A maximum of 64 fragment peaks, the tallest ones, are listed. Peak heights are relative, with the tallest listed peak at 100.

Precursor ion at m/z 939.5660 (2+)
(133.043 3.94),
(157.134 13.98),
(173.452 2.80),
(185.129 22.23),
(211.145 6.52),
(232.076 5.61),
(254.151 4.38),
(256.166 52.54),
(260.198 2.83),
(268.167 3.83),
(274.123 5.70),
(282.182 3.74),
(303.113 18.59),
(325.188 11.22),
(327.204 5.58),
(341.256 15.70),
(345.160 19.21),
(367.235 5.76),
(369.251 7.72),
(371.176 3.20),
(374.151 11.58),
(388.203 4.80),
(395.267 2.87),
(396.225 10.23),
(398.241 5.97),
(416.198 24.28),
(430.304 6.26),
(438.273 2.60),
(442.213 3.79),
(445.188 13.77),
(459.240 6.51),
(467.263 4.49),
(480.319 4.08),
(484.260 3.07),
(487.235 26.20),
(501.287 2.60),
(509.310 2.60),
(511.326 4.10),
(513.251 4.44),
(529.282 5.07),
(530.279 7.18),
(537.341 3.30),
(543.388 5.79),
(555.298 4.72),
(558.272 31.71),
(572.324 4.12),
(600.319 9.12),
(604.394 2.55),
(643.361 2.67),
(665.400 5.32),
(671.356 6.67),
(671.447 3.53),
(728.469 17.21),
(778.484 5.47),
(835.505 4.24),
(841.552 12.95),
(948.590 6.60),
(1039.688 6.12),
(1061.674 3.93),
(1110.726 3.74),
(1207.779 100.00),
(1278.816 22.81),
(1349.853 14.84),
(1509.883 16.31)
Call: IAAIC[+57.0215]AAPAVVLGQLGLLK
Probability correct: 0.99
Molecular formula: C86H152N22O22S; Calculated monoisotopic mass: 1877.1172 Da; Error: +0.1 ppm; Explained intensity: 69%; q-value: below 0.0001
Ions assigned:
(133.043 3.94) [imm C(cam)],
(157.134 13.98) [a2],
(173.452 2.80) [n/a],
(185.129 22.23) [b2],
(211.145 6.52) [n/a],
(232.076 5.61) [internal C[+57.0215]A],
(254.151 4.38) [n/a],
(256.166 52.54) [b3],
(260.198 2.83) [y2],
(268.167 3.83) [internal PAV],
(274.123 5.70) [internal IC[+57.0215]],
(282.182 3.74) [n/a],
(303.113 18.59) [internal C[+57.0215]AA],
(325.188 11.22) [n/a],
(327.204 5.58) [n/a],
(341.256 15.70) [a4],
(345.160 19.21) [internal AIC[+57.0215]],
(367.235 5.76) [internal PAVV],
(369.251 7.72) [b4],
(371.176 3.20) [n/a],
(374.151 11.58) [n/a],
(388.203 4.80) [n/a],
(395.267 2.87) [n/a],
(396.225 10.23) [n/a],
(398.241 5.97) [internal VLGQ],
(416.198 24.28) [internal AAIC[+57.0215]],
(430.304 6.26) [y4],
(438.273 2.60) [n/a],
(442.213 3.79) [n/a],
(445.188 13.77) [n/a],
(459.240 6.51) [n/a],
(467.263 4.49) [n/a],
(480.319 4.08) [internal PAVVL],
(484.260 3.07) [n/a],
(487.235 26.20) [n/a],
(501.287 2.60) [a5],
(509.310 2.60) [n/a],
(511.326 4.10) [n/a],
(513.251 4.44) [n/a],
(529.282 5.07) [b5],
(530.279 7.18) [n/a],
(537.341 3.30) [internal PAVVLG],
(543.388 5.79) [y5],
(555.298 4.72) [n/a],
(558.272 31.71) [n/a],
(572.324 4.12) [a6],
(600.319 9.12) [b6],
(604.394 2.55) [y12(2+)],
(643.361 2.67) [a7],
(665.400 5.32) [n/a],
(671.356 6.67) [b7],
(671.447 3.53) [y6],
(728.469 17.21) [y7],
(778.484 5.47) [n/a],
(835.505 4.24) [n/a],
(841.552 12.95) [y8],
(948.590 6.60) [n/a],
(1039.688 6.12) [y10],
(1061.674 3.93) [n/a],
(1110.726 3.74) [y11],
(1207.779 100.00) [y12],
(1278.816 22.81) [y13],
(1349.853 14.84) [y14],
(1509.883 16.31) [y15]

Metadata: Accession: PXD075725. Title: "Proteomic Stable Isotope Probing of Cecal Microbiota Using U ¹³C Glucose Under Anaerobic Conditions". Conditions of this sample: organism: mouse cecal microbiota; treatment: 100% U-13C glucose labelling; medium: deoxygenated M9 medium with 0.3 g/L sodium thioglycolate; setting: anaerobic incubation. Digestion protease: trypsin. MS2 spectra: HCD, acquired on Orbitrap Fusion Lumos.